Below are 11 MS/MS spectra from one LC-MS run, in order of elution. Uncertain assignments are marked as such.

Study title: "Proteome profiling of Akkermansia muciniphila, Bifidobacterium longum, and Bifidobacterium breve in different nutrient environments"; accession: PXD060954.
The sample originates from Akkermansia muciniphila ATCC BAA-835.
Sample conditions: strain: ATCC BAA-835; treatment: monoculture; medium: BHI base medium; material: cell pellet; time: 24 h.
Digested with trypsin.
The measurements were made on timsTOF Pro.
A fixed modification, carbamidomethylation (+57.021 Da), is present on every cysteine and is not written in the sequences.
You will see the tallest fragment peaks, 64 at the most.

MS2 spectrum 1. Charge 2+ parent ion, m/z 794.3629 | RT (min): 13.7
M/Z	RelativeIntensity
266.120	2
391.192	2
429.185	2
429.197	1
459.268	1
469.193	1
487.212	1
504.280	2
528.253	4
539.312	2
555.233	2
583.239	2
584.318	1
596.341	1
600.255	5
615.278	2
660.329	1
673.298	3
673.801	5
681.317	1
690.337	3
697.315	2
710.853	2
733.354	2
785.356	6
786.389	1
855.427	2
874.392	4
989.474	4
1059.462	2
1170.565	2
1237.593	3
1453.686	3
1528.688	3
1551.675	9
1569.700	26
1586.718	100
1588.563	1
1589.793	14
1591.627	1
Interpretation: GHAYVSEDGSVYFR selected as M+1 (likely)
Labelled peaks: 266.120 is b3, 429.185 is b4, 528.253 is b5, 584.318 is y4, 615.278 is b6, 785.356 is precursor-NH3^2+, 1059.462 is y9, 1586.718 is precursor

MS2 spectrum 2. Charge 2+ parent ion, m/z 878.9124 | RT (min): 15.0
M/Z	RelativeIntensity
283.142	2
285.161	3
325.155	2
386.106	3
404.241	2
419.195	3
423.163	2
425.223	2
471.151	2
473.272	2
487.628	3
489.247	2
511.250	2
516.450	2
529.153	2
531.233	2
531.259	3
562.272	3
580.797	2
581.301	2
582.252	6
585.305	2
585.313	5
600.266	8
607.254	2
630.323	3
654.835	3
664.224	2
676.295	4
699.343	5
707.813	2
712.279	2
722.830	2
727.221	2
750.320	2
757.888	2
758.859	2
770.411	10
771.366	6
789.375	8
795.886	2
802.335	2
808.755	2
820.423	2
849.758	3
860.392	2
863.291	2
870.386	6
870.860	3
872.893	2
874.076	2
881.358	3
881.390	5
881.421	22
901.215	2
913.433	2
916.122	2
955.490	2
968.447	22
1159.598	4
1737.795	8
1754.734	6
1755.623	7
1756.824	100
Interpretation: PDFSAASLPGDNPGANAR (toss-up)
Labelled peaks: 585.313 is y6, 676.295 is b7, 699.343 is y7, 771.366 is b8-H2O, 789.375 is b8, 870.386 is precursor-NH3^2+, 968.447 is y10, 1756.824 is precursor

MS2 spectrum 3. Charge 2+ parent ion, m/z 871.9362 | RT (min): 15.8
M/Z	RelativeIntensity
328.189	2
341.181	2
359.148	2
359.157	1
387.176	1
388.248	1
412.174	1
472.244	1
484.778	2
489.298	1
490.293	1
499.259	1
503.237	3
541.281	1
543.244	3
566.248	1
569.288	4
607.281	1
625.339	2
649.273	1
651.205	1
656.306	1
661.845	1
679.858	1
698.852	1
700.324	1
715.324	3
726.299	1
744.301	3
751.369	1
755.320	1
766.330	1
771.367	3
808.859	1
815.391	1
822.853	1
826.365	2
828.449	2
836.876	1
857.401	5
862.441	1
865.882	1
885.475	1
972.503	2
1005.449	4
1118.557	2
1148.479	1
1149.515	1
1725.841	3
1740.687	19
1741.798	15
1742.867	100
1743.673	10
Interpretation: PSGVDIMASGPNAGTQLK (very likely)
Bonds covered: 9 of 17
From protein: exo-alpha-sialidase (Amuc_0625, B2UPI5)
Organism: Akkermansia muciniphila
Labelled peaks: 341.181 is b4, 388.248 is y3, 489.298 is y4, 569.288 is b6, 700.324 is b7, 751.369 is y15^2+, 771.367 is b8, 828.449 is y8, 885.475 is y9, 972.503 is y10, 1742.867 is precursor

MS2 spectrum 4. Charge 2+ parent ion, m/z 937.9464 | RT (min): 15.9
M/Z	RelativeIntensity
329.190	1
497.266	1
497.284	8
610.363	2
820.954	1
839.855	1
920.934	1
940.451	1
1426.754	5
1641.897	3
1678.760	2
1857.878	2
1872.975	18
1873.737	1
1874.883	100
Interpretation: PVSQTEYCHYIPAPGR (very likely)
Bonds covered: 4 of 15
From protein: CBM6 domain-containing protein (Amuc_1437, B2UKY6)
Organism: Akkermansia muciniphila
Labelled peaks: 329.190 is y3, 497.284 is y5, 610.363 is y6, 1678.760 is y14, 1874.883 is precursor

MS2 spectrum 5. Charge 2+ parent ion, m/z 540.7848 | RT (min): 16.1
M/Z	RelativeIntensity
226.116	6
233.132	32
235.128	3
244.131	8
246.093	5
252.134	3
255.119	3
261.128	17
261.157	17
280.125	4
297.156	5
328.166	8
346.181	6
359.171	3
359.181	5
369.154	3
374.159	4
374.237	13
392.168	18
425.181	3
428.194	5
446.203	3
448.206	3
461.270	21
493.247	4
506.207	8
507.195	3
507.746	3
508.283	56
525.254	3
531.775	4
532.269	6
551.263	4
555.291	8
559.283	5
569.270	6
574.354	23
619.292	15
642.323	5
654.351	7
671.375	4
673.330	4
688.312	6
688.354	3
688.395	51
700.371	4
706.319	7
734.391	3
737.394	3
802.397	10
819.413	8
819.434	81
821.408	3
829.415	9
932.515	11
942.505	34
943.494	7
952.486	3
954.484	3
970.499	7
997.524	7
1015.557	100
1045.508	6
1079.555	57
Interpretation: M(+15.99)LMNLSINK selected as M+1 (toss-up) / M(+15.99)LMNISINK selected as M+1 (toss-up)
The I/L forms fit the peaks equally well.
Labelled peaks for the first candidate: 233.132 is a2, 244.131 is y2-NH3, 261.128 is b2, 261.157 is y2, 328.166 is b3-CH4SO, 359.171 is internal LMN, 374.159 is b3-H2O, 374.237 is y3, 392.168 is b3, 446.203 is internal MNLS, 461.270 is y4, 506.207 is b4, 508.283 is precursor-CH4SO^2+, 531.775 is precursor-NH3^2+, 555.291 is b5-CH4SO, 574.354 is y5, 619.292 is b5, 642.323 is b6-CH4SO, 671.375 is y6-NH3, 688.312 is b6-H2O, 688.395 is y6, 706.319 is b6, 802.397 is b7-NH3, 819.413 is b7, 819.434 is y7, 932.515 is y8, 1079.555 is precursor

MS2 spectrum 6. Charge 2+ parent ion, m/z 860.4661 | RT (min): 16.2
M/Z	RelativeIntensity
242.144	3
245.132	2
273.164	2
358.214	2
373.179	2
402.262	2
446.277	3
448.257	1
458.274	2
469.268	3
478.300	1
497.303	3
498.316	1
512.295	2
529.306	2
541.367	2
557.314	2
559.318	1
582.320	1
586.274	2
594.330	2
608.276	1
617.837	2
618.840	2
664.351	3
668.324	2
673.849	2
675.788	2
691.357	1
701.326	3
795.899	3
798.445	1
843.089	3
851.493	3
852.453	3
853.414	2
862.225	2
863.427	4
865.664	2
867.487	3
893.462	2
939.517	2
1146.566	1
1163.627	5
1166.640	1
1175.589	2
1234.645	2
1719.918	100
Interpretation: IMLQAPQAAQGNPKPR (likely)
Labelled peaks: 245.132 is b2, 358.214 is b3, 557.314 is b5, 582.320 is y11^2+, 594.330 is y5-NH3, 617.837 is y12^2+, 867.487 is y8, 1163.627 is y11, 1234.645 is y12

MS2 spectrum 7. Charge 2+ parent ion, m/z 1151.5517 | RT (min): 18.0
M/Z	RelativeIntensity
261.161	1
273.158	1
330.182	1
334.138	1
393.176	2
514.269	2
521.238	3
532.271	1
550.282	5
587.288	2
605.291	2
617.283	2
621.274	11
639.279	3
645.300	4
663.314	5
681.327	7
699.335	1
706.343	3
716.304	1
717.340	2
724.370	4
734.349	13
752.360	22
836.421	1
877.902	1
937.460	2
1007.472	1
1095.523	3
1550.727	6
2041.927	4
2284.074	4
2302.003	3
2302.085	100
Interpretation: FLSTTMAPGTAEGTTTITQDMK (very likely)
Bonds covered: 10 of 21
From protein: Outer membrane autotransporter barrel domain protein (Amuc_0687, B2UPY9)
Organism: Akkermansia muciniphila
Labelled peaks: 261.161 is b2, 330.182 is b3-H2O, 393.176 is y3, 521.238 is y4, 532.271 is b5-H2O, 550.282 is b5, 663.314 is b6-H2O, 681.327 is b6, 724.370 is a7, 734.349 is b7-H2O, 752.360 is b7, 836.421 is y7, 937.460 is y8, 1007.472 is b10, 1095.523 is y10, 1550.727 is y15, 2041.927 is y20, 2302.085 is precursor

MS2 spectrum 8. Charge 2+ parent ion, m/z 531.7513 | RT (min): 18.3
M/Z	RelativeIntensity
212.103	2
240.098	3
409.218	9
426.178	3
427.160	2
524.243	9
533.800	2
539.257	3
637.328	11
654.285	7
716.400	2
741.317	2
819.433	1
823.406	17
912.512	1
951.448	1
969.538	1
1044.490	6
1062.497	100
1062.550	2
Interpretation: QE(-18.01)WLDSFR (very likely)
Bonds covered: 5 of 7
From protein: Pyruvate flavodoxin/ferredoxin oxidoreductase domain protein (Amuc_0799, B2UQ98)
Organism: Akkermansia muciniphila
Labelled peaks: 212.103 is a2, 240.098 is b2, 409.218 is y3, 426.178 is b3, 524.243 is y4, 539.257 is b4, 637.328 is y5, 654.285 is b5, 741.317 is b6, 823.406 is y6, 1062.497 is precursor

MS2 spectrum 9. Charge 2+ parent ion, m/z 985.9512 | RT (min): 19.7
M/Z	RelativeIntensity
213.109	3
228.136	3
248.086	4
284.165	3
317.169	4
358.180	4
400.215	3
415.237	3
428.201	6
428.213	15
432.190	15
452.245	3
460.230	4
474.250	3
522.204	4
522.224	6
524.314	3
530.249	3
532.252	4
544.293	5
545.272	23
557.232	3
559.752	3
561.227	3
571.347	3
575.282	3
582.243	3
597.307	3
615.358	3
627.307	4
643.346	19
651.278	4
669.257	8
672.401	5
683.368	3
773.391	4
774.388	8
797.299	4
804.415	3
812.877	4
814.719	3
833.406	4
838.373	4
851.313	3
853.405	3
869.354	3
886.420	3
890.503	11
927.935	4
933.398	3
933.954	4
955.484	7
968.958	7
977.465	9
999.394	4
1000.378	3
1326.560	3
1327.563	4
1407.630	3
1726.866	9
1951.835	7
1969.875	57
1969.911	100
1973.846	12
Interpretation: TQMALVESIEAQM(+15.99)DEMK selected as M+1 (likely)
Labelled peaks: 432.190 is b4, 522.224 is y4, 545.272 is b5, 627.307 is b6-NH3, 669.257 is y5, 773.391 is b7, 774.388 is b7 iso1, 851.313 is y7-NH3, 933.398 is y8-CH4SO, 955.484 is b9-H2O, 1326.560 is y11, 1327.563 is y11 iso1, 1407.630 is y12-H2O

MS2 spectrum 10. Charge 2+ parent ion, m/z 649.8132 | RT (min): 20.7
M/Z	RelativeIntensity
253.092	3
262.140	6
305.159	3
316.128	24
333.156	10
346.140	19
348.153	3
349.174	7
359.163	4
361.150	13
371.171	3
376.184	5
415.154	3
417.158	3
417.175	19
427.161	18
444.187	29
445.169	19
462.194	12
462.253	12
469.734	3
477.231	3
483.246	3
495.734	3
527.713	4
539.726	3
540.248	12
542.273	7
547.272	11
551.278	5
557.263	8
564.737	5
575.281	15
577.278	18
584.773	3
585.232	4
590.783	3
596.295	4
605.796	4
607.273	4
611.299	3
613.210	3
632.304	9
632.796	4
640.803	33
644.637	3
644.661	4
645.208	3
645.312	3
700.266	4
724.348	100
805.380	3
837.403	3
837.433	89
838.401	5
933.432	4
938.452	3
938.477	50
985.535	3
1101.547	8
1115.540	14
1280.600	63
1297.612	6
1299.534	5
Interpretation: T(-18.01)NYTLFDLSDK (very likely)
Bonds covered: 8 of 10
Labelled peaks: 262.140 is y2, 333.156 is a3, 349.174 is y3, 361.150 is b3, 376.184 is internal LFD, 444.187 is b4-H2O, 445.169 is b4-NH3, 462.194 is b4, 462.253 is y4, 477.231 is internal TLFD, 542.273 is y9-H2O^2+, 551.278 is y9^2+, 557.263 is b5-H2O, 575.281 is b5, 577.278 is y5, 640.803 is precursor-H2O^2+, 724.348 is y6, 837.433 is y7, 933.432 is b8-NH3, 938.477 is y8, 1101.547 is y9

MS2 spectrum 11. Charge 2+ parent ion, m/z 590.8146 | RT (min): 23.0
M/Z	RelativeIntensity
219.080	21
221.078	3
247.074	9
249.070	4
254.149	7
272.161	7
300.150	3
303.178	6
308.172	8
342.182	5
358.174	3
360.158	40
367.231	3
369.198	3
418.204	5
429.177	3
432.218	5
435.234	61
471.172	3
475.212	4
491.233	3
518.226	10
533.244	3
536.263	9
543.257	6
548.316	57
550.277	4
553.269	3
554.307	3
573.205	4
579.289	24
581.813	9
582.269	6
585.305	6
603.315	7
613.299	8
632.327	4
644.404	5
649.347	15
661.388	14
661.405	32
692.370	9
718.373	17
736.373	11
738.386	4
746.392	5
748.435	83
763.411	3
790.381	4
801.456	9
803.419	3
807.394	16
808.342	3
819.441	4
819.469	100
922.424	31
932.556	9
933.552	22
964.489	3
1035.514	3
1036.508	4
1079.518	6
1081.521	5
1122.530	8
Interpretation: DMLASLIPYR selected as M+2 (near certain)
Bonds covered: 6 of 9
From protein: PDZ/DHR/GLGF domain protein (Amuc_0461, B2UNI7)
Organism: Akkermansia muciniphila
Labelled peaks: 219.080 is a2, 247.074 is b2, 254.149 is internal LAS-H2O, 272.161 is internal LAS, 360.158 is b3, 418.204 is y3-NH3, 435.234 is y3, 518.226 is b5, 548.316 is y4, 613.299 is b6-H2O, 661.405 is y5, 748.435 is y6, 801.456 is y7-H2O, 819.469 is y7, 932.556 is y8, 933.552 is y8 iso1